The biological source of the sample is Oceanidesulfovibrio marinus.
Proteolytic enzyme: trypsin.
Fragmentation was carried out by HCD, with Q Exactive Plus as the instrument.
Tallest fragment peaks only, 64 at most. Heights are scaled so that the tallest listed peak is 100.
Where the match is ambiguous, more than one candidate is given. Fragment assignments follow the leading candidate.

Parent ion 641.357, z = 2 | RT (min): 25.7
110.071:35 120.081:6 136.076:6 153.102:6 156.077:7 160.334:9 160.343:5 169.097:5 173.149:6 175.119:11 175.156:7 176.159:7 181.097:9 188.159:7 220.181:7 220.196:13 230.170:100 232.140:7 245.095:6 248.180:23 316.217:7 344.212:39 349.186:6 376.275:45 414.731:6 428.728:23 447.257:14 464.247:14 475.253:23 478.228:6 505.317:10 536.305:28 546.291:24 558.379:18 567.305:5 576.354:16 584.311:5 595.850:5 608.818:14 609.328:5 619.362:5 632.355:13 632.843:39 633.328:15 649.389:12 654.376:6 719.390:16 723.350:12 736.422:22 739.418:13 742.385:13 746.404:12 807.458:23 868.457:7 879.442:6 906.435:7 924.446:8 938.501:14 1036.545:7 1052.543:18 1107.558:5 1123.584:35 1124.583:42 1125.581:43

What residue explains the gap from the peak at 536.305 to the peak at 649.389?
Taking the difference yields 113.084, in agreement with leucine or isoleucine (L/I), residue mass 113.084.

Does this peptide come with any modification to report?
Yes. On the peptide: a TMT 6/10/11-plex tag on the N-terminus, carbamidomethylation on C6 and a TMT 6/10/11-plex tag on K7.

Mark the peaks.
376.28 is y1+ +K[TMT6plex]; 536.31 is y2+ +C[Carbamidomethyl]; 649.39 is y3+ +L; 736.42 is y4+ +S; 807.46 is y5+ +A; 938.50 is y6+ +M; 344.21 is b1+ +[TMT6plex]-N; 475.25 is b2+ +M; 546.29 is b3+ +A; 633.33 is b4+ +S; 746.40 is b5+ +L; 906.44 is b6+ +C[Carbamidomethyl]; 719.39 is y4-NH3+; 316.22 is a1+; 447.26 is a2+; 632.36 is prec-H2O++; 632.84 is prec-NH3++; 230.17 is tag ion

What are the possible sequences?
[TMT6plex]-NMASLC[Carbamidomethyl]K[TMT6plex] (confidence 99%)

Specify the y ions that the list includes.
y1, y2, y3, y4, y5 and y6.

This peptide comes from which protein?
Beta-ketoacyl-[acyl-carrier-protein] synthase III (fabH, A0ABX6NDF6), residues 234 to 240.